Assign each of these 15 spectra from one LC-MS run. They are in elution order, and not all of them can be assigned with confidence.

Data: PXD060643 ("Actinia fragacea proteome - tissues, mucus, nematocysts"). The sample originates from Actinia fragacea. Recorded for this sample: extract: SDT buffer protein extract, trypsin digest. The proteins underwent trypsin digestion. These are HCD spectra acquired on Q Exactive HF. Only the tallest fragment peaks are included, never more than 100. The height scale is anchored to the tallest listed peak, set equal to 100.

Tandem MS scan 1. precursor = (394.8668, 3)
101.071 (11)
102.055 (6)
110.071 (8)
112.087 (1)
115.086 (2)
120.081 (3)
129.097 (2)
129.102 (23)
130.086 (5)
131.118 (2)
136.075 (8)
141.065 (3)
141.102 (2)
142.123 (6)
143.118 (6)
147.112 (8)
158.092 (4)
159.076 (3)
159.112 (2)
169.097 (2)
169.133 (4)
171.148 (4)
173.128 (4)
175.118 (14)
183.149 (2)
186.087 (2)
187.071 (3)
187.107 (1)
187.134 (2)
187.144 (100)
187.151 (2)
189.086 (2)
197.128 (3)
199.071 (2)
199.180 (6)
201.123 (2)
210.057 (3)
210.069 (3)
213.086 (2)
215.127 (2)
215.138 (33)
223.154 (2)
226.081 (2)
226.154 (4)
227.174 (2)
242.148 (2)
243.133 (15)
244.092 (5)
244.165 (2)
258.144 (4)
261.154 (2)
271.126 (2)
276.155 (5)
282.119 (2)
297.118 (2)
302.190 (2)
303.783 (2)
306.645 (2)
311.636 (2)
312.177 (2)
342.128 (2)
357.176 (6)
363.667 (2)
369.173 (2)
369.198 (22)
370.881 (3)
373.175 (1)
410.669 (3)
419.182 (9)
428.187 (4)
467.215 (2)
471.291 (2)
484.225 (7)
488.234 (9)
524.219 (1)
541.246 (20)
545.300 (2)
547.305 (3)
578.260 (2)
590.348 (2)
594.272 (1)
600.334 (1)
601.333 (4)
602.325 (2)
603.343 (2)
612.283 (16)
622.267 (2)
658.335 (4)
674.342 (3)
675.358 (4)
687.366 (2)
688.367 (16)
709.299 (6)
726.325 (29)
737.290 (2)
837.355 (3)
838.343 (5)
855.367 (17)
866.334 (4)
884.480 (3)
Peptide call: TIIENAGDGHR
Confidence: 0.99
From protein: Major antigen-like (LOC116302485, A0A6P8ILG1)
Ion assignments:
m/z 102.055: Imm-E
m/z 110.071: Imm-H
m/z 112.087: Imm-R-NH3
m/z 158.092: y1-NH3
m/z 175.118: y1
m/z 186.087: int NA
m/z 187.144: a2
m/z 197.128: b2-H2O
m/z 199.180: int II-CO
m/z 215.138: b2
m/z 226.081: int EN-H2O
m/z 227.174: int II
m/z 243.133: int IE
m/z 244.092: int EN
m/z 271.126: y5(2+)
m/z 306.645: y6(2+)
m/z 312.177: y2
m/z 357.176: int IEN
m/z 363.667: y7(2+)
m/z 369.198: y3
m/z 419.182: y8-H2O(2+)
m/z 428.187: y8(2+)
m/z 484.225: y4
m/z 524.219: y5-NH3
m/z 541.246: y5
m/z 594.272: y6-H2O
m/z 612.283: y6
m/z 709.299: y7-NH3
m/z 726.325: y7
m/z 837.355: y8-H2O
m/z 838.343: y8-NH3
m/z 855.367: y8

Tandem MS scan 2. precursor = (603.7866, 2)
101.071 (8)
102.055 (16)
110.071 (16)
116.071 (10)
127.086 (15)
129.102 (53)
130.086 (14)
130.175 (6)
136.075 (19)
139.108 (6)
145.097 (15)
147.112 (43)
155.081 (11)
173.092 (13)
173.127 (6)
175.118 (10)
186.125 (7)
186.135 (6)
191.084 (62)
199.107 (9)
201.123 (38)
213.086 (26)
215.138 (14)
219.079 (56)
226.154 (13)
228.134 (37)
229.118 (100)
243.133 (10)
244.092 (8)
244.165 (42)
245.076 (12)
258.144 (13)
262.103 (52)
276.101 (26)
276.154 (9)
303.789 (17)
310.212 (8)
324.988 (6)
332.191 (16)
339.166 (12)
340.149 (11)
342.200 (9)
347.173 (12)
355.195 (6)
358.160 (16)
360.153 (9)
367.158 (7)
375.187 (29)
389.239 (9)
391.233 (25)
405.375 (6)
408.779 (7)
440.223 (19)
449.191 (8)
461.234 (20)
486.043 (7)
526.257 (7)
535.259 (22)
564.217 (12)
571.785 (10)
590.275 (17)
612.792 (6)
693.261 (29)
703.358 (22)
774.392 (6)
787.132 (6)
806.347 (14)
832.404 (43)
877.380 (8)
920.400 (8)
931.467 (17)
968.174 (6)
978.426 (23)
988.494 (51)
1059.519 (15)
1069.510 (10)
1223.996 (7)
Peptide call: no confident match

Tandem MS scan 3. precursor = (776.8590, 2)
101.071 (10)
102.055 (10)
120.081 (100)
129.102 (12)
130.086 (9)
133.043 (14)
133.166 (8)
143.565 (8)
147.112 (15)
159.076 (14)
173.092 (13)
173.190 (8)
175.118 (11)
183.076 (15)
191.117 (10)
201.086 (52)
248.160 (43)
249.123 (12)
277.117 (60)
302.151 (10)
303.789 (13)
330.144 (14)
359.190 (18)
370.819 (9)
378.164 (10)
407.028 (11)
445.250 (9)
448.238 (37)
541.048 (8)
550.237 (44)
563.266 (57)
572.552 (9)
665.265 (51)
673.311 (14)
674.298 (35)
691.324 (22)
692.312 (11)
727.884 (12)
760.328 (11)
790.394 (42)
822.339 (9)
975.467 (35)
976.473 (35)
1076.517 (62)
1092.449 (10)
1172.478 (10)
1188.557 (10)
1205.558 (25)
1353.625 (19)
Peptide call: EAFETGQVQN(deam)AETK
Confidence: 0.99
From protein: Uncharacterized protein LOC116287130 isoform X1 (LOC116287130, A0A6P8HAV6)
Ion assignments:
m/z 101.071: Imm-Q
m/z 102.055: a1
m/z 120.081: Imm-F
m/z 129.102: y1-H2O
m/z 130.086: y1-NH3
m/z 147.112: y1
m/z 159.076: int TG
m/z 173.092: a2
m/z 183.076: b2-H2O
m/z 201.086: b2
m/z 248.160: y2
m/z 249.123: int FE-CO
m/z 277.117: int FE
m/z 330.144: b3-H2O
m/z 359.190: y3-H2O
m/z 378.164: int FET
m/z 448.238: y4
m/z 563.266: y5
m/z 673.311: y6-H2O
m/z 674.298: y6-NH3
m/z 691.324: y6
m/z 790.394: y7
m/z 975.467: y9
m/z 976.473: y9 M+1
m/z 1076.517: y10
m/z 1205.558: y11

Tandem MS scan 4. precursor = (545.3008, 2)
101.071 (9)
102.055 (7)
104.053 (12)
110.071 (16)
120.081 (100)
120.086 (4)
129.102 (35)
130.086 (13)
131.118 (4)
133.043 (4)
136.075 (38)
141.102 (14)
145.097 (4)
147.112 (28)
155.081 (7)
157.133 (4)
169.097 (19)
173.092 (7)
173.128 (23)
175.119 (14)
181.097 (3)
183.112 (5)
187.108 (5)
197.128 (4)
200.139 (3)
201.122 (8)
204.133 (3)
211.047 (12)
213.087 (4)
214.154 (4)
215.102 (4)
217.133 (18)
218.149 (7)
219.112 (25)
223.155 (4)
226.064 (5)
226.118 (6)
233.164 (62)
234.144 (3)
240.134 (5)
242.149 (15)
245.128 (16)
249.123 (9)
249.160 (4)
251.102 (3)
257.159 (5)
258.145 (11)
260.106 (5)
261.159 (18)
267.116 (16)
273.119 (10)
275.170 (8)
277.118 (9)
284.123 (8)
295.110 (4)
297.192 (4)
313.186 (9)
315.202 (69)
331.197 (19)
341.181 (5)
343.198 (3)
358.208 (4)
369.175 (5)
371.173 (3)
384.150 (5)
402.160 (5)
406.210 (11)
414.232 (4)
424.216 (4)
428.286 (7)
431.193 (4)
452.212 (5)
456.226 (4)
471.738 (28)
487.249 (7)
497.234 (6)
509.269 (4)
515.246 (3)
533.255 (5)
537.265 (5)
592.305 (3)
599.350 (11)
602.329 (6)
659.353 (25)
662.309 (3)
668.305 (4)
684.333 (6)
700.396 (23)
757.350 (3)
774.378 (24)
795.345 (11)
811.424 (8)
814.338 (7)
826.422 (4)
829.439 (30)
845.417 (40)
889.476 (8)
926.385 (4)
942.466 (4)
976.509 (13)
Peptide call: IFETGNIPAK
Confidence: 0.99
From protein: Endothelin-converting enzyme 2-like (LOC116293611, A0A6P8HWH2)
Ion assignments:
m/z 102.055: Imm-E
m/z 120.081: Imm-F
m/z 129.102: y1-H2O
m/z 130.086: y1-NH3
m/z 147.112: y1
m/z 200.139: y2-H2O
m/z 201.122: y2-NH3
m/z 218.149: y2
m/z 233.164: a2
m/z 261.159: b2
m/z 273.119: int TGN
m/z 297.192: y3-H2O
m/z 315.202: y3
m/z 402.160: int ETGN
m/z 428.286: y4
m/z 599.350: y6
m/z 662.309: b6
m/z 700.396: y7
m/z 811.424: y8-H2O
m/z 829.439: y8
m/z 976.509: y9

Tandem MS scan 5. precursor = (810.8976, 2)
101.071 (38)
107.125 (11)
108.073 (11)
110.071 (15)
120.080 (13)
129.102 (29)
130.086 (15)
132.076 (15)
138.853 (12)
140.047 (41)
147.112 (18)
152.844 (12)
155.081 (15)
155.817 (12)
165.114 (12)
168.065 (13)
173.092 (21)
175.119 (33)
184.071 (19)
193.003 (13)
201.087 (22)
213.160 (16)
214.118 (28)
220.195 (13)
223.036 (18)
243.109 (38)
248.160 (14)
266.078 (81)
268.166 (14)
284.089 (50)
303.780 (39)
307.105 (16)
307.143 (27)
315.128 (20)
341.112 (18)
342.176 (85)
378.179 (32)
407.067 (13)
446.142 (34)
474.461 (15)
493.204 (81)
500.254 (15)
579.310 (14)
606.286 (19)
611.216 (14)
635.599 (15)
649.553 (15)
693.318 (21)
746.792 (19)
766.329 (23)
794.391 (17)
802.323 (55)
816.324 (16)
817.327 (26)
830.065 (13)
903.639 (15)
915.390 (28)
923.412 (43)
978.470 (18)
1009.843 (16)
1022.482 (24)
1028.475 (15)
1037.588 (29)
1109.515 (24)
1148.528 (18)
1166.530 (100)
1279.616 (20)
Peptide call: VNQIGSVTESIN(deam)AC(cam)K
Confidence: 0.99
From protein: Enolase (LOC116297526, A0A6P8I1G4)
Ion assignments:
m/z 101.071: Imm-Q
m/z 129.102: y1-H2O
m/z 130.086: y1-NH3
m/z 147.112: y1
m/z 214.118: b2
m/z 307.143: y2
m/z 342.176: b3
m/z 378.179: y3
m/z 493.204: y4
m/z 606.286: y5
m/z 693.318: y6
m/z 923.412: y8
m/z 1022.482: y9
m/z 1109.515: y10
m/z 1148.528: y11-H2O
m/z 1166.530: y11
m/z 1279.616: y12

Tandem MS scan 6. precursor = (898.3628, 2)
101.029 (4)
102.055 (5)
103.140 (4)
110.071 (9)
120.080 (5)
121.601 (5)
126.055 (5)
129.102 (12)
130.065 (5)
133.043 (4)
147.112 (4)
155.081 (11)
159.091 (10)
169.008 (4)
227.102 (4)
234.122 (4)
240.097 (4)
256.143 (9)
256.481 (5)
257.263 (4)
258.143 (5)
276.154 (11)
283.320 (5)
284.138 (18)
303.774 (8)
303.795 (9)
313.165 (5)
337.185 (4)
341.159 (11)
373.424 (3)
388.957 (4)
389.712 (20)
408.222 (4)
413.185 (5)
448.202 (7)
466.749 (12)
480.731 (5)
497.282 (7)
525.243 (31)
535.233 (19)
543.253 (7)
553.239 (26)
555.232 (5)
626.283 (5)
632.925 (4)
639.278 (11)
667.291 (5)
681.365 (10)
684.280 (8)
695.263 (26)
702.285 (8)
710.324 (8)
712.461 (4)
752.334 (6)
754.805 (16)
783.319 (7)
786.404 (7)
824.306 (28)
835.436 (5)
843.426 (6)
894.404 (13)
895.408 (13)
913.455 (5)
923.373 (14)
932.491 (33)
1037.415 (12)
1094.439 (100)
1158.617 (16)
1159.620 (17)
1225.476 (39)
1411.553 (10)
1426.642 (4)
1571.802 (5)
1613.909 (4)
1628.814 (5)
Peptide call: ETGPWMGNVEC(cam)SGN(deam)EK
Confidence: 0.98
From protein: Deleted in malignant brain tumors 1 protein-like isoform X1 (LOC116300431, A0A6P8IAJ2)
Ion assignments:
m/z 102.055: a1
m/z 129.102: y1-H2O
m/z 133.043: Imm-C(cam)
m/z 147.112: y1
m/z 155.081: int GP
m/z 159.091: Imm-W
m/z 256.143: int PW-CO
m/z 258.143: y2-H2O
m/z 276.154: y2
m/z 284.138: int PW
m/z 341.159: int GPW
m/z 448.202: y4
m/z 535.233: y5
m/z 553.239: b5-H2O
m/z 684.280: b6-H2O
m/z 695.263: y6
m/z 702.285: b6
m/z 754.805: y13(2+)
m/z 783.319: y14(2+)
m/z 824.306: y7
m/z 923.373: y8
m/z 1037.415: y9
m/z 1094.439: y10
m/z 1225.476: y11
m/z 1411.553: y12

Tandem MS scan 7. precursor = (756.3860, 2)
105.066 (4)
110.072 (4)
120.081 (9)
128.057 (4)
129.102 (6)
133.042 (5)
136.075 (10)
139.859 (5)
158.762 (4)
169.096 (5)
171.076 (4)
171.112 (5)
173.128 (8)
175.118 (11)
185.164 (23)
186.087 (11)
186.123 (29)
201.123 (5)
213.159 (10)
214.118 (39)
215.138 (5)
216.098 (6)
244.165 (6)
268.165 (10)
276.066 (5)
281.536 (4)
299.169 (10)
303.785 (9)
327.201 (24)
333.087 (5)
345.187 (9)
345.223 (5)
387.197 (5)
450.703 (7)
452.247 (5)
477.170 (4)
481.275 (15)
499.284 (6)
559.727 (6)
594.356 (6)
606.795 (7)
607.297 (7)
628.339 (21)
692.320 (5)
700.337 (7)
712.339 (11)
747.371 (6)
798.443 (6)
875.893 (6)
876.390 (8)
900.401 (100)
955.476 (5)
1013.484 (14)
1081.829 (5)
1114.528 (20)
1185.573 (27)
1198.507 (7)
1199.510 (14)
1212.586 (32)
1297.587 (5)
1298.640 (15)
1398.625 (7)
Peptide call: NVIATIPGSE(me)EPDR
Confidence: 0.40
Could also be: NVIATIPGSEE(me)PDR, 0.40
Ion assignments for the leading candidate:
m/z 175.118: y1
m/z 185.164: int VI-CO
m/z 186.123: a2
m/z 213.159: int VI
m/z 214.118: b2
m/z 215.138: int TI
m/z 268.165: int IPG
m/z 327.201: b3
m/z 387.197: y3
m/z 450.703: y8(2+)
m/z 481.275: b5-H2O
m/z 499.284: b5
m/z 594.356: b6-H2O
m/z 900.401: y8
m/z 1013.484: y9
m/z 1114.528: y10
m/z 1185.573: y11

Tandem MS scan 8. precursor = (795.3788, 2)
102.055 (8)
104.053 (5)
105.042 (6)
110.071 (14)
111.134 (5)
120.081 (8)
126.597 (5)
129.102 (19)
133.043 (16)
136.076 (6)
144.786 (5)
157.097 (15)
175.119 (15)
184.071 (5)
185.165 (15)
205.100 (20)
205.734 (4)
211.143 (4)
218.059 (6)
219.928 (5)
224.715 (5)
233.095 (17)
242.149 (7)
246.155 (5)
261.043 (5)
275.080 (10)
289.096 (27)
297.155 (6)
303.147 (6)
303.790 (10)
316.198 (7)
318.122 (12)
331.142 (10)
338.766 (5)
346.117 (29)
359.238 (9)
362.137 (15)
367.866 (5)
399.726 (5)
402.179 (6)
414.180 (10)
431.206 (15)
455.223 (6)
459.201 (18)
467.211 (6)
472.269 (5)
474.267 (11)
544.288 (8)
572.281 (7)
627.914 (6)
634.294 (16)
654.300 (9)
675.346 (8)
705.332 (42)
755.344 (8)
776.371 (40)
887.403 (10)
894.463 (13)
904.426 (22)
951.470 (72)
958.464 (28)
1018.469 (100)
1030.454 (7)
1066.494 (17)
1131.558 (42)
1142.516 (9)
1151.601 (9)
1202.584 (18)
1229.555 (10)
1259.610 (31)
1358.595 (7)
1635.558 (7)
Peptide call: IGC(cam)AAVNQAAC(cam)DLAR
Confidence: 0.75
Ion assignments:
m/z 133.043: Imm-C(cam)
m/z 175.119: y1
m/z 242.149: int AAV
m/z 246.155: y2
m/z 289.096: int GC(cam)A
m/z 303.147: a3
m/z 331.142: b3
m/z 359.238: y3
m/z 402.179: b4
m/z 474.267: y4
m/z 544.288: a6
m/z 572.281: b6
m/z 634.294: y5
m/z 705.332: y6
m/z 776.371: y7
m/z 887.403: y8-NH3
m/z 904.426: y8
m/z 1018.469: y9
m/z 1259.610: y12

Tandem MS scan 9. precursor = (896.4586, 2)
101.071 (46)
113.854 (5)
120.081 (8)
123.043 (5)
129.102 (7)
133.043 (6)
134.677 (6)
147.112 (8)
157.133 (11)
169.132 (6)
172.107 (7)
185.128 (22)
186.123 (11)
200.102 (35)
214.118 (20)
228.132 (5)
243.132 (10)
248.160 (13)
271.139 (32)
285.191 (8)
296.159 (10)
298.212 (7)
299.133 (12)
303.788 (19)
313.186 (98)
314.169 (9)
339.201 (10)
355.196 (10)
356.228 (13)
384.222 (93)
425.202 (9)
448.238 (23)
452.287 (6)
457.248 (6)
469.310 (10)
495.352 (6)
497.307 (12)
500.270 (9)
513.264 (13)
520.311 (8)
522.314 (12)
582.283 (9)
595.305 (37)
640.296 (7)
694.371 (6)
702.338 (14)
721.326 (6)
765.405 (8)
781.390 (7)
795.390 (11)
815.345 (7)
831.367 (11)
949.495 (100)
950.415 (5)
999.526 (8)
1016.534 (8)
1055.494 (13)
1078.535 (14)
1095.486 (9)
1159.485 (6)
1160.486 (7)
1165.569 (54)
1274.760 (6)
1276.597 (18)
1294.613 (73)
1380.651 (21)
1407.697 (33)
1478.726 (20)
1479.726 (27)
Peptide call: LAQALEMENVM(ox)LEKR at M+1
Confidence: 0.55
Could also be: LAQALEM(ox)ENVMLEKR at M+1, 0.15
Ion assignments for the leading candidate:
m/z 101.071: Imm-Q
m/z 157.133: a2
m/z 185.128: b2
m/z 271.139: int AQA
m/z 285.191: a3
m/z 296.159: b3-NH3
m/z 313.186: b3
m/z 314.169: int ALE
m/z 356.228: a4
m/z 384.222: b4
m/z 469.310: a5
m/z 497.307: b5
m/z 795.390: y13-NH3(2+)
m/z 1165.569: y9
m/z 1276.597: y10-H2O
m/z 1294.613: y10
m/z 1407.697: y11
m/z 1478.726: y12
m/z 1479.726: y12 M+1

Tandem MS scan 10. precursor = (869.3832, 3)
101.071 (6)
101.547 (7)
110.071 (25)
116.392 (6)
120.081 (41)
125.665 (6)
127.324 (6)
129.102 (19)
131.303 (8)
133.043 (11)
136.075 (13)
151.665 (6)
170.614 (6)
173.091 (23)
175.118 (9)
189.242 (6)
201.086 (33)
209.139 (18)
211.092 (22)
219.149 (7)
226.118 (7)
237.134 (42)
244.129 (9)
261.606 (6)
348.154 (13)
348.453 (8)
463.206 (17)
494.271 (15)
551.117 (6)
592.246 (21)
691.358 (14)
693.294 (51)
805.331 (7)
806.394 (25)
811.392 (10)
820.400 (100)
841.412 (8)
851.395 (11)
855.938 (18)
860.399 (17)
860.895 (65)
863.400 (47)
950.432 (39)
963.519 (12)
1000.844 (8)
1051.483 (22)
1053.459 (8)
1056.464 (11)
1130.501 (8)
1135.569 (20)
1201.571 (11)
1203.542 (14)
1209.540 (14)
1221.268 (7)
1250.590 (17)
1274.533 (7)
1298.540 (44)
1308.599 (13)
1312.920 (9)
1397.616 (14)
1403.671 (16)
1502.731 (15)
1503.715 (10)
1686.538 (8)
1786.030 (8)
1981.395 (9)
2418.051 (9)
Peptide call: AEFFDKDN(-nh3)KMVSC(cam)TSGLTEC(cam)QR
Confidence: 0.55
Ion assignments:
m/z 101.071: Imm-Q
m/z 120.081: Imm-F
m/z 133.043: Imm-C(cam)
m/z 173.091: a2
m/z 175.118: y1
m/z 201.086: b2
m/z 348.154: b3
m/z 463.206: y3
m/z 592.246: y4
m/z 693.294: y5
m/z 806.394: y6
m/z 863.400: y7
m/z 950.432: y8
m/z 1051.483: y9
m/z 1056.464: y18(2+)
m/z 1203.542: y20(2+)
m/z 1209.540: b10
m/z 1298.540: y11
m/z 1308.599: b11
m/z 1397.616: y12

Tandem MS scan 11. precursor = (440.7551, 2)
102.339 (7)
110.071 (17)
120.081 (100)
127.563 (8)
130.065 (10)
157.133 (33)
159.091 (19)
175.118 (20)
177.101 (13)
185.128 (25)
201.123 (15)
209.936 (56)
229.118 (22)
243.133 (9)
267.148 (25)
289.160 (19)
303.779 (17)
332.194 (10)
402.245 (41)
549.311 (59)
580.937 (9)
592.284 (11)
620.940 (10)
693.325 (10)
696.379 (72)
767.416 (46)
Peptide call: IAFFLGGR
Confidence: 0.99
From protein: Endothelin-converting enzyme homolog (LOC116300266, A0A6P8IC11)
Ion assignments:
m/z 120.081: Imm-F
m/z 157.133: a2
m/z 175.118: y1
m/z 185.128: b2
m/z 289.160: y3
m/z 332.194: b3
m/z 402.245: y4
m/z 549.311: y5
m/z 696.379: y6
m/z 767.416: y7

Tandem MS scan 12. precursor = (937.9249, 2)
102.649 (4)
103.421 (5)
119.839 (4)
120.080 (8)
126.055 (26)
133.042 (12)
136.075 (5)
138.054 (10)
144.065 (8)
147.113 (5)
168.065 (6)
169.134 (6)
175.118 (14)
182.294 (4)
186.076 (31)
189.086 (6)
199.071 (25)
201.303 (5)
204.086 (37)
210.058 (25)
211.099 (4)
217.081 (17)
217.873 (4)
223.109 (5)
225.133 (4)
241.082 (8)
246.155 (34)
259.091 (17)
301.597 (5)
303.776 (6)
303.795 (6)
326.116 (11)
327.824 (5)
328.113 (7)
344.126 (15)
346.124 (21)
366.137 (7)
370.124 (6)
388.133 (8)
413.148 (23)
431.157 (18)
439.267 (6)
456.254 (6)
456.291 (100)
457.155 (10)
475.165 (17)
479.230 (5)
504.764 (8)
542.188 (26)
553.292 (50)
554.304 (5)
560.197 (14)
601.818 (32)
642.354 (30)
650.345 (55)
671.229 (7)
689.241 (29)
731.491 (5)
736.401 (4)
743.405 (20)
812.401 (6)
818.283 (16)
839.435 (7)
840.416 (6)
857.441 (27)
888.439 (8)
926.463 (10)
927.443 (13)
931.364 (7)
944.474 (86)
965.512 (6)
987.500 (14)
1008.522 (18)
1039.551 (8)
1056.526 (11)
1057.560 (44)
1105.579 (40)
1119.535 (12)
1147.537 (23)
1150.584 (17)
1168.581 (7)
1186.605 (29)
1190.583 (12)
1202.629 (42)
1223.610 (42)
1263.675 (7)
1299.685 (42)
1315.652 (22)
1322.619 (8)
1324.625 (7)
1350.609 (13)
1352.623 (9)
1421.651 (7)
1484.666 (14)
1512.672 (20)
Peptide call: C(pyrocam)TVSEEELSNTGEPIAR
Confidence: 0.70
Ion assignments:
m/z 175.118: y1
m/z 189.086: int SE-CO
m/z 199.071: int SE-H2O
m/z 217.081: int SE
m/z 241.082: int EE-H2O
m/z 246.155: y2
m/z 259.091: int EE
m/z 326.116: b3-H2O
m/z 328.113: int SEE-H2O
m/z 344.126: b3
m/z 346.124: int SEE
m/z 370.124: int EEE-H2O
m/z 388.133: int EEE
m/z 413.148: b4-H2O
m/z 431.157: b4
m/z 439.267: y4-NH3
m/z 456.291: y4
m/z 475.165: int SEEE
m/z 542.188: b5-H2O
m/z 560.197: b5
m/z 642.354: y6
m/z 671.229: b6-H2O
m/z 689.241: b6
m/z 743.405: y7
m/z 818.283: b7
m/z 839.435: y8-H2O
m/z 840.416: y8-NH3
m/z 857.441: y8
m/z 926.463: y9-H2O
m/z 927.443: y9-NH3
m/z 931.364: b8
m/z 944.474: y9
m/z 1039.551: y10-H2O
m/z 1057.560: y10
m/z 1168.581: y11-H2O
m/z 1186.605: y11
m/z 1315.652: y12

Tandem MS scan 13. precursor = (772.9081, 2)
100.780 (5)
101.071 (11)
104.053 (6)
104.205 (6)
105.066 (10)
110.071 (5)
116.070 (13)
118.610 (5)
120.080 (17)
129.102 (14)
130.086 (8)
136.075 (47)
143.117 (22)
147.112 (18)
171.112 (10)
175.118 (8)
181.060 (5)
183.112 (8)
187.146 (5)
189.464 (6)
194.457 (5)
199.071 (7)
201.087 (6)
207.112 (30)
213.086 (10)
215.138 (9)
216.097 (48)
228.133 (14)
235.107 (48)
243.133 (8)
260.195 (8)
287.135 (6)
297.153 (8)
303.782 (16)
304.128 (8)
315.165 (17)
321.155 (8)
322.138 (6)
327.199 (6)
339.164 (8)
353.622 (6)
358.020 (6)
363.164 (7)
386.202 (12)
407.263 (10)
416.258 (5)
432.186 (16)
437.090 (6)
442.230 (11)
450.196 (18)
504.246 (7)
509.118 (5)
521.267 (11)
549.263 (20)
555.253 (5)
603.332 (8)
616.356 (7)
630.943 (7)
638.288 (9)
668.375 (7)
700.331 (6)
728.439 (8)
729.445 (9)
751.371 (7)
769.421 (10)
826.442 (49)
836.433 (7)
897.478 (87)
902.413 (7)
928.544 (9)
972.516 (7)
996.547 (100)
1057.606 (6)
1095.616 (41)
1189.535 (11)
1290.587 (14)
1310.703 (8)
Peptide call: YASQVVAGTNFFIK
Confidence: 0.99
From protein: Cystatin-B-like (LOC116289937, A0A6P8HAV4)
Ion assignments:
m/z 101.071: Imm-Q
m/z 120.080: Imm-F
m/z 129.102: y1-H2O
m/z 130.086: y1-NH3
m/z 136.075: Imm-Y
m/z 143.117: int VA-CO
m/z 147.112: y1
m/z 171.112: int VA
m/z 207.112: a2
m/z 216.097: int SQ
m/z 228.133: int QV
m/z 235.107: b2
m/z 260.195: y2
m/z 287.135: int ASQ
m/z 297.153: int SQV-H2O
m/z 304.128: b3-H2O
m/z 315.165: int SQV
m/z 322.138: b3
m/z 327.199: int QVV
m/z 363.164: int TNF
m/z 386.202: int ASQV
m/z 407.263: y3
m/z 432.186: b4-H2O
m/z 450.196: b4
m/z 521.267: a5
m/z 549.263: b5
m/z 603.332: y11-H2O(2+)
m/z 668.375: y5
m/z 769.421: y6
m/z 826.442: y7
m/z 897.478: y8
m/z 996.547: y9
m/z 1095.616: y10
m/z 1310.703: y12

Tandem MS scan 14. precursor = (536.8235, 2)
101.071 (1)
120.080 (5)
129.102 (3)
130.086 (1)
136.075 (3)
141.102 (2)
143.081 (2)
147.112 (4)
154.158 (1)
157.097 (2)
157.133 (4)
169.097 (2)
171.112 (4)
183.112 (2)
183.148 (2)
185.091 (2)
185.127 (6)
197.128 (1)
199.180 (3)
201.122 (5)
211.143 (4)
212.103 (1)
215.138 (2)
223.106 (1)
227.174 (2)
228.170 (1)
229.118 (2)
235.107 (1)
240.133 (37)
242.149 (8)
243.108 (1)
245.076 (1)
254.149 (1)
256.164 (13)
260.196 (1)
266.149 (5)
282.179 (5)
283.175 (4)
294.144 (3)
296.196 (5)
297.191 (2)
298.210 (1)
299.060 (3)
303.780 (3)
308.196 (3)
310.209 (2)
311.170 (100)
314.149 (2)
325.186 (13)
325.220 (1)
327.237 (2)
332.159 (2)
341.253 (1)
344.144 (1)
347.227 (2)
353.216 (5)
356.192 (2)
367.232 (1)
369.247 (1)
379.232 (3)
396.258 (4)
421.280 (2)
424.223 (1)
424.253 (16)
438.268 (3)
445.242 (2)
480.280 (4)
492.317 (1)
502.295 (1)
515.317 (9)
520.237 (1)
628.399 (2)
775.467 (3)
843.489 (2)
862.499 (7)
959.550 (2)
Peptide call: IPSFLPASLK
Confidence: 0.90
From protein: Failed axon connections homolog (LOC116292858, A0A6P8HM51)
Ion assignments:
m/z 120.080: Imm-F
m/z 129.102: y1-H2O
m/z 130.086: y1-NH3
m/z 147.112: y1
m/z 183.148: a2
m/z 211.143: b2
m/z 260.196: y2
m/z 347.227: y3
m/z 379.232: y7-H2O(2+)
m/z 445.242: b4
m/z 480.280: y9(2+)
m/z 515.317: y5
m/z 628.399: y6
m/z 775.467: y7
m/z 862.499: y8
m/z 959.550: y9

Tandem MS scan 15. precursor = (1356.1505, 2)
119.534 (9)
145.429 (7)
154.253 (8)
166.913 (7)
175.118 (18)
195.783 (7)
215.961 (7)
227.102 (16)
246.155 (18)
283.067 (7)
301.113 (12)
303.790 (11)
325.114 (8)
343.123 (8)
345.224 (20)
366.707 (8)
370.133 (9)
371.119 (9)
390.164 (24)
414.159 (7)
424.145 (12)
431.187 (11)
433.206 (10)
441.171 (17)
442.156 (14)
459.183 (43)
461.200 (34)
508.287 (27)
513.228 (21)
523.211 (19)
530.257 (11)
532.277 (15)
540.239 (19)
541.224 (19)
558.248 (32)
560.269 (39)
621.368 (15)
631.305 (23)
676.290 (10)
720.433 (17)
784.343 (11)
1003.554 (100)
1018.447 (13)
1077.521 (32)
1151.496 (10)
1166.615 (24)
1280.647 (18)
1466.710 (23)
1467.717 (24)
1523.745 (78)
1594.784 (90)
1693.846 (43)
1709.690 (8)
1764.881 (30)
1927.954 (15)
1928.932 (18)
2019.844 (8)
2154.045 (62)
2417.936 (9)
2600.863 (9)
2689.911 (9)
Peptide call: ASN(deam)GQVPEYAVAGGENYPGEVLYVAR
Confidence: 0.90
From protein: Natterin-4-like (LOC116306141, A0A6P8IY19)
Ion assignments:
m/z 175.118: y1
m/z 227.102: int PE
m/z 246.155: y2
m/z 301.113: int N(deam)GQ
m/z 345.224: y3
m/z 390.164: int PEY
m/z 431.187: a5
m/z 441.171: b5-H2O
m/z 442.156: b5-NH3
m/z 459.183: b5
m/z 461.200: int PEYA
m/z 508.287: y4
m/z 530.257: a6
m/z 540.239: b6-H2O
m/z 541.224: b6-NH3
m/z 558.248: b6
m/z 560.269: int PEYAV
m/z 621.368: y5
m/z 631.305: int PEYAVA
m/z 720.433: y6
m/z 784.343: b8
m/z 1003.554: y9
m/z 1018.447: b10
m/z 1077.521: y20(2+)
m/z 1166.615: y10
m/z 1280.647: y11
m/z 1466.710: y13
m/z 1467.717: y13 M+1
m/z 1523.745: y14
m/z 1594.784: y15
m/z 1693.846: y16
m/z 1764.881: y17
m/z 1927.954: y18
m/z 2154.045: y20